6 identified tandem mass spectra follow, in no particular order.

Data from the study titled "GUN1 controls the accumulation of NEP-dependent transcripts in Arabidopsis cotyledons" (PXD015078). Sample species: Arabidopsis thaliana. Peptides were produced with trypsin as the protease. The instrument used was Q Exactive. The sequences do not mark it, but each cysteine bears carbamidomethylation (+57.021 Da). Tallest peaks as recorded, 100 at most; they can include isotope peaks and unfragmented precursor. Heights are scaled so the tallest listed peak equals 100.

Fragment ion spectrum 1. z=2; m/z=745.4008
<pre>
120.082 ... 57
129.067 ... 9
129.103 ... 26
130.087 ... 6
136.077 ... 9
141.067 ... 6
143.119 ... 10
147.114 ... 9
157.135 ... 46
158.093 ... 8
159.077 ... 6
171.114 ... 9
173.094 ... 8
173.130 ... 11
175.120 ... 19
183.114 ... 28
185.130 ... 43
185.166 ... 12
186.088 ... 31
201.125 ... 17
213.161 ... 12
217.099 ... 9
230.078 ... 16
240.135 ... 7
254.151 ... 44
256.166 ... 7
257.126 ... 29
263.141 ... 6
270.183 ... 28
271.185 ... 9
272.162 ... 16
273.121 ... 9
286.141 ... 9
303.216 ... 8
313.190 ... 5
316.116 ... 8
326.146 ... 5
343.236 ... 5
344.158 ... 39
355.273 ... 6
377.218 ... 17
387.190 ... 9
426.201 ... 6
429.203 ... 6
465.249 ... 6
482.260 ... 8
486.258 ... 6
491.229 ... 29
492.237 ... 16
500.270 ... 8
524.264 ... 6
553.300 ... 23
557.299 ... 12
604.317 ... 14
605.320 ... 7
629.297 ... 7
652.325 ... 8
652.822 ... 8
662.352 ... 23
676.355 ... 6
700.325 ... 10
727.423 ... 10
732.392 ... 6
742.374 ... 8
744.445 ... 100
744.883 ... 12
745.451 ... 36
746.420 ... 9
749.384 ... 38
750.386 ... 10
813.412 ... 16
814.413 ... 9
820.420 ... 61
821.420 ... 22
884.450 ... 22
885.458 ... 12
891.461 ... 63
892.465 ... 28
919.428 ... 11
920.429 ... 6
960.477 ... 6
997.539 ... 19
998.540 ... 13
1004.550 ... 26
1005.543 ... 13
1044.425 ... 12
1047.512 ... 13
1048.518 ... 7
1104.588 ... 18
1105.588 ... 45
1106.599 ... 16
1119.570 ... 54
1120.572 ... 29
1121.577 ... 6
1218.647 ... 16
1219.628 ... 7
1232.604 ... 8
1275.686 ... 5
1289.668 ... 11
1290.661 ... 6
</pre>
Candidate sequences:
* VTAVDLAASGIDTTR: 0.99
Matched intensity: 35%
Measured neutral mass: 1488.787 Da
Assigned peaks:
| m/z | ion |
|---|---|
| 158.093 | y1-17 |
| 173.130 | a2 |
| 175.120 | y1 |
| 183.114 | b2-18 |
| 201.125 | b2 |
| 254.151 | b3-18 |
| 256.166 | int LAA |
| 272.162 | b3 |
| 286.141 | int AVD |
| 377.218 | y3 |
| 387.190 | int TAVD |
| 486.258 | b5 |
| 662.352 | y6 |
| 749.384 | y7 |
| 750.386 | y7 M+1 |
| 820.420 | y8 |
| 821.420 | y8 M+1 |
| 891.461 | y9 |
| 892.465 | y9 M+1 |
| 1004.550 | y10 |
| 1119.570 | y11 |
| 1120.572 | y11 M+1 |
| 1121.577 | y11 M+2 |
| 1218.647 | y12 |
| 1289.668 | y13 |
| 1290.661 | y13 M+1 |

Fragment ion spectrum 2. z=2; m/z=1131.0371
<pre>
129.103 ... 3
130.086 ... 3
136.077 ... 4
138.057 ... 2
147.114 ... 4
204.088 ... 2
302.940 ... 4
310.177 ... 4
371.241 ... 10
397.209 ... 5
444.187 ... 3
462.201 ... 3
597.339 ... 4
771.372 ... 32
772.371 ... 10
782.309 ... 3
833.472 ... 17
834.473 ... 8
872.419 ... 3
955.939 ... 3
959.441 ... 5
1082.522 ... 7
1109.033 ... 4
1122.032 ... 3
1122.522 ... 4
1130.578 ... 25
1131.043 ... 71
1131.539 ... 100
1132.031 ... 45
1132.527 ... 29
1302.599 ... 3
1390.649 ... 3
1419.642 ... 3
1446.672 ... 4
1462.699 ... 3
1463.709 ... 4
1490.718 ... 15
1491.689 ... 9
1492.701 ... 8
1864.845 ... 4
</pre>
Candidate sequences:
* TLRPEPCVEGYSTPGGYSYK: 0.90
Matched intensity: 27%
Measured neutral mass: 2260.060 Da
Assigned peaks:
| m/z | ion |
|---|---|
| 129.103 | y1-18 |
| 130.086 | y1-17 |
| 136.077 | Y immonium |
| 147.114 | y1 |
| 310.177 | y2 |
| 371.241 | b3 |
| 397.209 | y3 |
| 462.201 | int PGGYS |
| 597.339 | b5 |
| 771.372 | y7 |
| 772.371 | y7 M+1 |
| 872.419 | y8 |
| 959.441 | y9 |
| 1082.522 | b9 |
| 1122.032 | parent-18^2+ |
| 1302.599 | b11 |
| 1462.699 | a13 |
| 1463.709 | a13 M+1 |
| 1490.718 | b13 |
| 1864.845 | b17 |

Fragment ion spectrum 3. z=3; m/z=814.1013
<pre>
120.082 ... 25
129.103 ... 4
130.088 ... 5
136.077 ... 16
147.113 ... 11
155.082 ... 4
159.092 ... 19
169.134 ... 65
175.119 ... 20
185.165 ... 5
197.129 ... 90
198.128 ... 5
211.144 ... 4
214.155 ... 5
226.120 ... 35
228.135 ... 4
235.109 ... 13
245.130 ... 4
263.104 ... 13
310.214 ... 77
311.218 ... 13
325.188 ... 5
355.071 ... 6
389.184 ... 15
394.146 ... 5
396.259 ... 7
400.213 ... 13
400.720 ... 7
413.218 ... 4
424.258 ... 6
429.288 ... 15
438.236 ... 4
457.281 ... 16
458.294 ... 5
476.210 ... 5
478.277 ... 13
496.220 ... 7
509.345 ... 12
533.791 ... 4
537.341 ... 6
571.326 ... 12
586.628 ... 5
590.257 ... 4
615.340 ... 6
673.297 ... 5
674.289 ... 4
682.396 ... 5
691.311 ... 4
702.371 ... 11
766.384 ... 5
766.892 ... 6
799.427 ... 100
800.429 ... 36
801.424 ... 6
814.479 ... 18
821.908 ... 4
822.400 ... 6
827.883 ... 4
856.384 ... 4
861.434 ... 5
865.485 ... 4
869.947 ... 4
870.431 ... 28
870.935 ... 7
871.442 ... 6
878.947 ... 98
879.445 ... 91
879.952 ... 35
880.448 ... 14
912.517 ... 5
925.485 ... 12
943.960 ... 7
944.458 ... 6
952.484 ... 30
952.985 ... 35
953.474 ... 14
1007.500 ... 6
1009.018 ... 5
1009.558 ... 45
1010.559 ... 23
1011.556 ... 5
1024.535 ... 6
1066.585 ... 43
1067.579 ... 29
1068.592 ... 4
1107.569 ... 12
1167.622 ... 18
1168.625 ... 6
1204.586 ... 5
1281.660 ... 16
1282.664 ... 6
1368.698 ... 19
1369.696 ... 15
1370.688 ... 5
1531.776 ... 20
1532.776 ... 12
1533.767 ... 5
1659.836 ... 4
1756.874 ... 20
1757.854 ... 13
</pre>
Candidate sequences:
* GGIPVLFPQYSNTGPLPSHGFVR: 0.99
Matched intensity: 82%
Measured neutral mass: 2439.282 Da
Assigned peaks:
| m/z | ion |
|---|---|
| 120.082 | F immonium |
| 136.077 | Y immonium |
| 155.082 | int GP |
| 169.134 | int PV-28 |
| 175.119 | y1 |
| 197.129 | int PV |
| 211.144 | int IP |
| 226.120 | int PQ |
| 228.135 | b3 |
| 245.130 | int FP |
| 310.214 | int IPV |
| 311.218 | int IPV M+1 |
| 325.188 | b4 |
| 389.184 | int PQY |
| 396.259 | a5 |
| 400.213 | y7^2+ |
| 424.258 | b5 |
| 457.281 | int PVLF |
| 478.277 | y4 |
| 509.345 | a6 |
| 533.791 | y10^2+ |
| 537.341 | b6 |
| 590.257 | int PQYSN |
| 615.340 | y5 |
| 682.396 | int PVLFPQ |
| 691.311 | int PQYSNT |
| 702.371 | y6 |
| 766.384 | y14^2+ |
| 766.892 | y14^2+ M+1 |
| 799.427 | y7 |
| 800.429 | y7 M+1 |
| 821.908 | y15-17^2+ |
| 869.947 | y16-18^2+ |
| 870.431 | y16-17^2+ |
| 870.935 | y16-17^2+ M+1 |
| 871.442 | y16-17^2+ M+2 |
| 878.947 | y16^2+ |
| 879.445 | y16^2+ M+1 |
| 879.952 | y16^2+ M+2 |
| 880.448 | y16^2+ M+3 |
| 912.517 | y8 |
| 943.960 | y17-17^2+ |
| 944.458 | y17-17^2+ M+1 |
| 952.484 | y17^2+ |
| 952.985 | y17^2+ M+1 |
| 1009.018 | y18^2+ |
| 1009.558 | y9 |
| 1010.559 | y9 M+1 |
| 1011.556 | y9 M+2 |
| 1066.585 | y10 |
| 1067.579 | y10 M+1 |
| 1167.622 | y11 |
| 1168.625 | y11 M+1 |
| 1281.660 | y12 |
| 1282.664 | y12 M+1 |
| 1368.698 | y13 |
| 1369.696 | y13 M+1 |
| 1370.688 | y13 M+2 |
| 1531.776 | y14 |
| 1532.776 | y14 M+1 |
| 1533.767 | y14 M+2 |
| 1659.836 | y15 |
| 1756.874 | y16 |

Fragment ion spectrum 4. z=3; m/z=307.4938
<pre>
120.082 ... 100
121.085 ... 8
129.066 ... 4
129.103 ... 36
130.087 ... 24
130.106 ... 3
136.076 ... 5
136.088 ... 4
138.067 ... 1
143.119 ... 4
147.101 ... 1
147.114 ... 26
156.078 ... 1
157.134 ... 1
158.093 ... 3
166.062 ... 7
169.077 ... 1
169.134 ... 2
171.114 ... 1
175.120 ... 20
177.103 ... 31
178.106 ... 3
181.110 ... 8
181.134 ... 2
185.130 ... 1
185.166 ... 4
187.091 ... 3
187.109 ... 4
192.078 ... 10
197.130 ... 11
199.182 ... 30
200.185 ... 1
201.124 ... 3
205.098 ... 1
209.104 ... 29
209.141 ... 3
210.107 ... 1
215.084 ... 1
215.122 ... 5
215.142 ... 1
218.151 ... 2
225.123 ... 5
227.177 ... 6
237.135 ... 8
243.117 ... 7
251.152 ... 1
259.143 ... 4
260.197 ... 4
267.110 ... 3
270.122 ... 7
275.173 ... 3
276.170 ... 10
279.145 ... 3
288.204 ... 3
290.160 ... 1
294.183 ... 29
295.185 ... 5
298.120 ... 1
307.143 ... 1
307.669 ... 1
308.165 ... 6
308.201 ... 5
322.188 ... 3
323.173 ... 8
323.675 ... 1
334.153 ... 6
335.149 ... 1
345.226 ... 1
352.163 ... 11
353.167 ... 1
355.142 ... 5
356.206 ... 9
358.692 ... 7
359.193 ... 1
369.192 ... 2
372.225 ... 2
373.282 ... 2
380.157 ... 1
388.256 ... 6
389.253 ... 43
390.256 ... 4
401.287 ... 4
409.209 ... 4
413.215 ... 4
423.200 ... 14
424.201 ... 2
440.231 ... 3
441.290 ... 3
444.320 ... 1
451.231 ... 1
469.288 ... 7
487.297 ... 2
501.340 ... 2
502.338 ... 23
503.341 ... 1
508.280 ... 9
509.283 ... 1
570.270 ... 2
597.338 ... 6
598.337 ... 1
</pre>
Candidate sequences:
* GFAHVDFK: 0.99
Matched intensity: 46%
Measured neutral mass: 919.460 Da
Assigned peaks:
| m/z | ion |
|---|---|
| 120.082 | F immonium |
| 121.085 | F immonium M+1 |
| 129.103 | y1-18 |
| 130.087 | y1-17 |
| 130.106 | y1-18 M+1 |
| 147.114 | y1 |
| 177.103 | a2 |
| 178.106 | a2 M+1 |
| 205.098 | b2 |
| 276.170 | y2-18 |
| 294.183 | y2 |
| 295.185 | y2 M+1 |
| 323.173 | y5^2+ |
| 323.675 | y5^2+ M+1 |
| 352.163 | int HVD |
| 353.167 | int HVD M+1 |
| 358.692 | y6^2+ |
| 359.193 | y6^2+ M+1 |
| 409.209 | y3 |
| 423.200 | int AHVD |
| 424.201 | int AHVD M+1 |
| 508.280 | y4 |
| 509.283 | y4 M+1 |

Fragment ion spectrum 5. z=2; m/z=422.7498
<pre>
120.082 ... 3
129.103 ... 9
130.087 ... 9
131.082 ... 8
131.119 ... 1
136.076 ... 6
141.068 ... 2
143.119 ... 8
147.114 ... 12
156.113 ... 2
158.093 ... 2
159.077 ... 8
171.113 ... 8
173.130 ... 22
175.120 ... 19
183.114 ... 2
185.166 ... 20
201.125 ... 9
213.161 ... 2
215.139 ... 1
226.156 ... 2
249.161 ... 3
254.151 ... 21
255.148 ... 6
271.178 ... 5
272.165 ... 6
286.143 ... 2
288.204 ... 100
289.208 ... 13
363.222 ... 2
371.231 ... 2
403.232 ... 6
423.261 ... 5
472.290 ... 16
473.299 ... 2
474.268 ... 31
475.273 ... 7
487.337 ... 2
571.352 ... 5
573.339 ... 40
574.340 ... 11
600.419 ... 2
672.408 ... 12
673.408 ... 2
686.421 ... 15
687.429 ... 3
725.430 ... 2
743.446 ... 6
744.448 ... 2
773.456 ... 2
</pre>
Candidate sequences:
* ASLVADIR: 0.99
Matched intensity: 77%
Measured neutral mass: 843.485 Da
Assigned peaks:
| m/z | ion |
|---|---|
| 131.082 | a2 |
| 141.068 | b2-18 |
| 143.119 | int VA-28 |
| 158.093 | y1-17 |
| 159.077 | b2 |
| 171.113 | int VA |
| 173.130 | int SL-28 |
| 175.120 | y1 |
| 183.114 | int SL-18 |
| 185.166 | int LV-28 |
| 201.125 | int SL |
| 213.161 | int LV |
| 254.151 | b3-18 |
| 271.178 | y2-17 |
| 272.165 | b3 |
| 286.143 | int VAD |
| 288.204 | y2 |
| 289.208 | y2 M+1 |
| 371.231 | b4 |
| 403.232 | y3 |
| 474.268 | y4 |
| 475.273 | y4 M+1 |
| 573.339 | y5 |
| 574.340 | y5 M+1 |
| 686.421 | y6 |
| 687.429 | y6 M+1 |
| 773.456 | y7 |

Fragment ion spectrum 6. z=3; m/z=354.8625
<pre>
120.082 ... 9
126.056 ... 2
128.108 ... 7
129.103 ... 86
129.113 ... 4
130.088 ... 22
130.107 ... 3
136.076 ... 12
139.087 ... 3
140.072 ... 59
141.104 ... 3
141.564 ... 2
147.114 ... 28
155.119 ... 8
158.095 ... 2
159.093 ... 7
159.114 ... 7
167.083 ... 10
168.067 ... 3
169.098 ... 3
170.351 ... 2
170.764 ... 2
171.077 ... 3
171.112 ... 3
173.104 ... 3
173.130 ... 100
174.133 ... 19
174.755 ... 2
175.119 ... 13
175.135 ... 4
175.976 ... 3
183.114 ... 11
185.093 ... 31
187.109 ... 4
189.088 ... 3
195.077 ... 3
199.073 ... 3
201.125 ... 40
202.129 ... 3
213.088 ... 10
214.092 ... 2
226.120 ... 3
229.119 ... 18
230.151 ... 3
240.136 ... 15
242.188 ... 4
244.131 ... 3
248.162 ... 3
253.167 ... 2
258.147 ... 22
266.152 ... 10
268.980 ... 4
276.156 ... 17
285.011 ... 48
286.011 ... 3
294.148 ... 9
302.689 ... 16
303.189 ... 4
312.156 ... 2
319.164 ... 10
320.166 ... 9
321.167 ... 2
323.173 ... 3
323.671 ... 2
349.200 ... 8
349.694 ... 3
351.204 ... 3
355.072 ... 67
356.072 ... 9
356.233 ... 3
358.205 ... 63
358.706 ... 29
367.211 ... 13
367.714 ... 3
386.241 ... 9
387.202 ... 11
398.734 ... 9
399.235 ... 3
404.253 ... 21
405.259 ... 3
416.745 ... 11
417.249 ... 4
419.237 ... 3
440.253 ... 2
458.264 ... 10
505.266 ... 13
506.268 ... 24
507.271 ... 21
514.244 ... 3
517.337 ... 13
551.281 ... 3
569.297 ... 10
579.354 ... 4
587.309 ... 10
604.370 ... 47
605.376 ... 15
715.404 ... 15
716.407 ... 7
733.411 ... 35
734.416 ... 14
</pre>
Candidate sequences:
* ETVESLKEK: 0.99
Matched intensity: 41%
Measured neutral mass: 1061.566 Da
Assigned peaks:
| m/z | ion |
|---|---|
| 129.103 | y1-18 |
| 130.088 | y1-17 |
| 130.107 | y1-18 M+1 |
| 147.114 | y1 |
| 213.088 | b2-18 |
| 214.092 | b2-18 M+1 |
| 258.147 | y2-18 |
| 276.156 | y2 |
| 302.689 | y5^2+ |
| 303.189 | y5^2+ M+1 |
| 312.156 | b3-18 |
| 358.205 | y6-18^2+ |
| 358.706 | y6-18^2+ M+1 |
| 367.211 | y6^2+ |
| 367.714 | y6^2+ M+1 |
| 386.241 | y3-18 |
| 404.253 | y3 |
| 405.259 | y3 M+1 |
| 416.745 | y7^2+ |
| 417.249 | y7^2+ M+1 |
| 458.264 | y8-18^2+ |
| 517.337 | y4 |
| 604.370 | y5 |
| 605.376 | y5 M+1 |
| 715.404 | y6-18 |
| 716.407 | y6-18 M+1 |
| 733.411 | y6 |
| 734.416 | y6 M+1 |